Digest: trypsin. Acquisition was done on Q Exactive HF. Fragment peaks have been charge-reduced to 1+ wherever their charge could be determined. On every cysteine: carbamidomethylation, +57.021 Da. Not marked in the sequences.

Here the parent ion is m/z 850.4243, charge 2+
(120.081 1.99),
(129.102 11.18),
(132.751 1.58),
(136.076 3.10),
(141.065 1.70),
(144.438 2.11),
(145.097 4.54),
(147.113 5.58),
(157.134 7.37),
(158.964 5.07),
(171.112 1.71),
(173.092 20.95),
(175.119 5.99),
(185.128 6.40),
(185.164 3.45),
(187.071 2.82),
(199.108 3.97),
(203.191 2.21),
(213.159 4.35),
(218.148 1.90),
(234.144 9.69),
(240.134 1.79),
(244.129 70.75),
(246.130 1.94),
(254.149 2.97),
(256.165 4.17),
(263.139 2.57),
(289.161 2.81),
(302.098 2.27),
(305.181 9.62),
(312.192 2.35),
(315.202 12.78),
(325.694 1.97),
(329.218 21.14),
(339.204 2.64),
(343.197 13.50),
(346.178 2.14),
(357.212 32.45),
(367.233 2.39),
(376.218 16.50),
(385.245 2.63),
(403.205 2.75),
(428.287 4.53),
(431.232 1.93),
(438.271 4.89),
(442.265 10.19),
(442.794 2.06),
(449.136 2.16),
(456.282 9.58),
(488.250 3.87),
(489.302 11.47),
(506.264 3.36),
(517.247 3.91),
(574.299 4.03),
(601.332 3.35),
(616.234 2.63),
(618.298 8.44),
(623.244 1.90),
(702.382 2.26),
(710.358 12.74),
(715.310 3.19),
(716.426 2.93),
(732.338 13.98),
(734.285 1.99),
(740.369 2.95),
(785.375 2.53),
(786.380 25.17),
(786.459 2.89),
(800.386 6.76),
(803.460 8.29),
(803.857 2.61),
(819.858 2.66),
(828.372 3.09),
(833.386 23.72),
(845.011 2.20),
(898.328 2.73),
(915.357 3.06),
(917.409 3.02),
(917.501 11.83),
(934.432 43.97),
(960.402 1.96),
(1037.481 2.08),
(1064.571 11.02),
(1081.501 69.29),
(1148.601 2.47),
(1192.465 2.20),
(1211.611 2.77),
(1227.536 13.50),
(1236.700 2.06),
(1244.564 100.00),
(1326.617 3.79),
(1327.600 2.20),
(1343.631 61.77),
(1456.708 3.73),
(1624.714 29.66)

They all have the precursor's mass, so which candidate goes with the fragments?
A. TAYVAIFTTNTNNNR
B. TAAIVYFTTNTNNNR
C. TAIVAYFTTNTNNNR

Pick B, TAAIVYFTTNTNNNR.

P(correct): 0.99
Labelled peaks: 1244.564 [y10], 244.129 [b3], 1081.501 [y9], 1343.631 [y11], 934.432 [y8], 357.212 [b4], 833.386 [y7], 329.218 [a4], 173.092 [b2], 732.338 [y6], 1227.536 [y10-NH3], 456.282 [b5], 618.298 [y5], 157.134 [int. AI-CO], 185.128 [int. AI], 175.119 [y1], 438.271 [b5-H2O], 145.097 [a2], 428.287 [a5], 213.159 [int. IV], 256.165 [int. AAI], 517.247 [y4], 1326.617 [y11-NH3], 1456.708 [y12], 185.164 [int. IV-CO], 601.332 [b6-H2O], 715.310 [y6-NH3], 136.076 [immonium Y], 917.409 [y8-NH3], 289.161 [y2], 403.205 [y3], 339.204 [b4-H2O], 263.139 [int. VY], 120.081 [immonium F]